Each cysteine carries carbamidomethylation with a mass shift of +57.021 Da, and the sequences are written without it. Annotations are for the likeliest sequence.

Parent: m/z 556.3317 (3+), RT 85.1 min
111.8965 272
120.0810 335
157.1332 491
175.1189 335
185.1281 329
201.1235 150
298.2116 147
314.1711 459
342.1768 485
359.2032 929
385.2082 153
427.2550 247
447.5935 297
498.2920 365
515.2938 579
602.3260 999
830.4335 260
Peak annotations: 175.1189 is y1 +R; 359.2032 is y3 +PS; 515.2938 is y5 +GV; 602.3260 is y6 +S; 830.4335 is y8 +DL; 185.1281 is b2 +AL; 298.2116 is b3 +I; 427.2550 is b4 +E; 498.2920 is b5 +A; 342.1768 is y3-NH3; 157.1332 is a2; 201.1235 is int LS; 314.1711 is int IEA
Match: ALIEALLLDLSGVPSR (almost certain)
Modifications: none
Calculated monoisotopic mass: 1665.9665 Da
Precursor error: +4.0 ppm
Explained intensity: 85%
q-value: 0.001

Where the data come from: In terms of species, the sample is from Synechococcus elongatus PCC 7942 = FACHB-805. The study examines how thylakoid membranes and photosynthetic complexes are formed in the cyanobacterium Synechococcus elongatus PCC 7942. Thylakoid biogenesis was modulated by light: cultures were grown 14 days under growth light or high light, then the high-light culture was moved to low light for 5 days. Thylakoid membrane proteomes were compared across these stages by label-free quantification. The protein sample was treated with trypsin for digestion. Instrument = Q Exactive.